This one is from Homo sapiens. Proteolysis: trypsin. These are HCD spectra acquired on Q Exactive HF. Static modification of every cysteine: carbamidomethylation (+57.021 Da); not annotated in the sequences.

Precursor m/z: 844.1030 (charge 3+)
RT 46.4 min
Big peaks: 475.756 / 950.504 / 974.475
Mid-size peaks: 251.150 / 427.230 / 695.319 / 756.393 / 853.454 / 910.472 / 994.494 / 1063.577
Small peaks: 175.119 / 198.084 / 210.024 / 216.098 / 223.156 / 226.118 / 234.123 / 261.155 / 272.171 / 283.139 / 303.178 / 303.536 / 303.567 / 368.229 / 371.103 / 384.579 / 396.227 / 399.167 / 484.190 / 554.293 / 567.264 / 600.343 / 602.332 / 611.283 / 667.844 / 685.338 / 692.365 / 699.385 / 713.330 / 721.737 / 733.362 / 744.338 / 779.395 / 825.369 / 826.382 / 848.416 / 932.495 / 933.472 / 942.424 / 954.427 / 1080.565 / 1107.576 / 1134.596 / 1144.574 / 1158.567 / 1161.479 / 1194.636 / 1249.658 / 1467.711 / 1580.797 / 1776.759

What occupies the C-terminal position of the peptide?
Arginine [R].

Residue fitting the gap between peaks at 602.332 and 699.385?
The gap comes to 97.053. The residue that fits is proline (P), residue mass 97.053.

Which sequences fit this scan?
1) LHPTATASSQLSSN(deam)ALPPGPGLEQR	probable, 95%

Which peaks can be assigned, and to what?
y1: 175.119
int. SQ: 216.098
a2: 223.156
b2: 251.150
y2: 303.178
y8^2: 427.230
y9^2: 475.756
b11^2: 554.293
y5: 602.332
b7: 692.365
y6: 699.385
y7: 756.393
b8: 779.395
b9-H2O: 848.416
y8: 853.454
y9-H2O: 932.495
y9-NH3: 933.472
y9: 950.504
b10: 994.494
y10: 1063.577
b11: 1107.576
y12: 1249.658
b15: 1467.711
b16: 1580.797

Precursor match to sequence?
The expected m/z is 844.1014, making the error +1.9 ppm.

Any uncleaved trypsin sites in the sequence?
The peptide contains none.

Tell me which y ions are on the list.
y1, y2, y5, y6, y7, y8, y9, y10 and y12.

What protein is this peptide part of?
Latent-transforming growth factor beta-binding protein 2 (LTBP2, Q14767), residues 300 to 324.